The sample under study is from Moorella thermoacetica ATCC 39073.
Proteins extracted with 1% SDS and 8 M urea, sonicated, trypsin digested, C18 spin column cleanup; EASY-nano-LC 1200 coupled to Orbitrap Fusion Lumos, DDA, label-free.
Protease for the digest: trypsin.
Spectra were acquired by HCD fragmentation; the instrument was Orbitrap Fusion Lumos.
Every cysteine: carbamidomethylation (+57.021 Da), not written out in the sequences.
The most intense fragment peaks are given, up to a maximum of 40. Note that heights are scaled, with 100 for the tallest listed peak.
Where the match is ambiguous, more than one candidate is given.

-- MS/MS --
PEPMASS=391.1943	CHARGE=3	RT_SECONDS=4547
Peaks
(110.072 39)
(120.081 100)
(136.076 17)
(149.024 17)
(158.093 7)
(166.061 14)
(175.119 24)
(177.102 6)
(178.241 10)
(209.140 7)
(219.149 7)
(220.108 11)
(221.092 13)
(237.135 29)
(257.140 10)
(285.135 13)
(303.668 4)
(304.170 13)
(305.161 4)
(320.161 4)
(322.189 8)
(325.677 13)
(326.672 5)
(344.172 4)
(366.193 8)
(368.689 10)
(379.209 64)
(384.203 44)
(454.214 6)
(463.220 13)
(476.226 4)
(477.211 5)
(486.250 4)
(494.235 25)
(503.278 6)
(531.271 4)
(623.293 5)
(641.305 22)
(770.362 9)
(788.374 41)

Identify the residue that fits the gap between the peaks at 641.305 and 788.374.
Spacing 147.069 -> phenylalanine (F), residue mass 147.068.

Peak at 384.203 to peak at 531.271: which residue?
The gap amounts to 147.068; the matching residue is phenylalanine (F) at residue mass 147.068.

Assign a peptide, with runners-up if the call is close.
FVHFFDGFR (0.99)

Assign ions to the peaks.
immonium H 110.07
immonium F 120.08
y1-NH3 158.09
y1 175.12
VH-CO internal 209.14
a2 219.15
VH internal 237.14
HF-CO internal 257.14
HF internal 285.14
y2-NH3 305.16
y2 322.19
b3-H2O 366.19
y3 379.21
b3 384.20
y7-H2O^2+ 454.21
y7^2+ 463.22
y4-H2O 476.23
y4-NH3 477.21
y4 494.24
a4 503.28
b4 531.27
y5-H2O 623.29
y5 641.31
y6-H2O 770.36
y6 788.37

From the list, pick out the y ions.
y1, y2, y3, y4, y5, y6 and y7.